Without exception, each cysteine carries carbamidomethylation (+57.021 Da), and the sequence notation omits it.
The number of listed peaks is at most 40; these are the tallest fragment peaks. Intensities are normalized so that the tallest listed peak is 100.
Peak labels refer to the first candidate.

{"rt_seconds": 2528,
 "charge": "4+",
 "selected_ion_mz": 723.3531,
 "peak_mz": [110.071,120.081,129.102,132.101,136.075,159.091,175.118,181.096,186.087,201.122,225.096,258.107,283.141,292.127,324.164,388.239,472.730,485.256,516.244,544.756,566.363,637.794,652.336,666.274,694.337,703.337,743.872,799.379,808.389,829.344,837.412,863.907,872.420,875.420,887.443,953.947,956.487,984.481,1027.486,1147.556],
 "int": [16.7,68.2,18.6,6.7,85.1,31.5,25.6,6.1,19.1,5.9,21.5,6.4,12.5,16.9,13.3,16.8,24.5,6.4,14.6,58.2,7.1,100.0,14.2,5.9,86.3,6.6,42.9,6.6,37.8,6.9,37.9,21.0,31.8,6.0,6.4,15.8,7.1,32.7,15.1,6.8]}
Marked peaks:
175.118  y1
388.239  y3
283.141  y8(3+)
472.730  y9(2+)
516.244  y10(2+)
544.756  y11(2+)
637.794  y12(2+)
694.337  y13(2+)
743.872  y14(2+)
808.389  y15(2+)
872.420  y16(2+)
953.947  y17(2+)
1027.486  y18(2+)
225.096  b2
324.164  b3
652.336  b7
837.412  b9
984.481  b10
1147.556  b11
485.256  y4-H2O
799.379  y15-H2O(2+)
863.907  y16-NH3(2+)
956.487  a10
186.087  internal-GQ
258.107  internal-QE
292.127  internal-YQ
110.071  imm H
120.081  imm F
136.075  imm Y
159.091  imm W
Putative IDs:
  SHVGGTLGQFYQEVLWGSPAASDDGRR	99%
Monoisotopic mass: 2889.3794 Da
Precursor mass error: +1.3 ppm
Share of listed intensity explained: 92%
Protein match: Inter-alpha-trypsin inhibitor heavy chain H4 (ITIH4, Q14624)

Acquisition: The sample was prepared from Homo sapiens. Conditions of this sample: material: urine; clinical group: healthy; extract: protein fraction (ultrafiltration retentate, digested); fraction: fraction 7-9; method: LC-MS/MS, Q Exactive. Fragmentation | HCD.